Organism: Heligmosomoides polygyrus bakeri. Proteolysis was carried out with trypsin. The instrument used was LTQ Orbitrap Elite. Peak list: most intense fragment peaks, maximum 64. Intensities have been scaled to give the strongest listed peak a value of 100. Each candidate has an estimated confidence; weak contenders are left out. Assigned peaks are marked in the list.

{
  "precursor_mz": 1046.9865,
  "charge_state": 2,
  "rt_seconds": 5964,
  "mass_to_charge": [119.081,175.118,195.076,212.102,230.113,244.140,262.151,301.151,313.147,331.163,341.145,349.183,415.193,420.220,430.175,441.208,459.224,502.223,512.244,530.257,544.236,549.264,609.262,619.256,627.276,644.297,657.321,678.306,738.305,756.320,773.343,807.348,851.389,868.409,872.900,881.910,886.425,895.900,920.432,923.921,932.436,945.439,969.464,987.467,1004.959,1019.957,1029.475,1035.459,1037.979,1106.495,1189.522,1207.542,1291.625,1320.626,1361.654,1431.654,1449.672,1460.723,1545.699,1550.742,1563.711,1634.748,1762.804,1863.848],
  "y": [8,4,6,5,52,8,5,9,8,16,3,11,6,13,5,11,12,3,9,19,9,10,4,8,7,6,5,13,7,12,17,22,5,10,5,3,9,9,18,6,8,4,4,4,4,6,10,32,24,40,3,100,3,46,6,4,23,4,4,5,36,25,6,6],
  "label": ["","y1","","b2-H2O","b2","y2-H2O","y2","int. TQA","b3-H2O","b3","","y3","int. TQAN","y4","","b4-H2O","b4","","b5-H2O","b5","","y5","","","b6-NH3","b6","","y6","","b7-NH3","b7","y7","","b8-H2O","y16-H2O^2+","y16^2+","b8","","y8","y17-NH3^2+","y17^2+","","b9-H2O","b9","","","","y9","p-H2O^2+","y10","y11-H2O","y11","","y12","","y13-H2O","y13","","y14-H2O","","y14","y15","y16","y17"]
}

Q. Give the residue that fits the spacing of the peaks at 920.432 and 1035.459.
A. Taking the difference yields 115.027, in agreement with aspartate (D), residue mass 115.027.

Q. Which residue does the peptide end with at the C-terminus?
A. Arginine (R).

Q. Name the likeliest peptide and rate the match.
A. TQTQANEITADIEEEASSR [confident]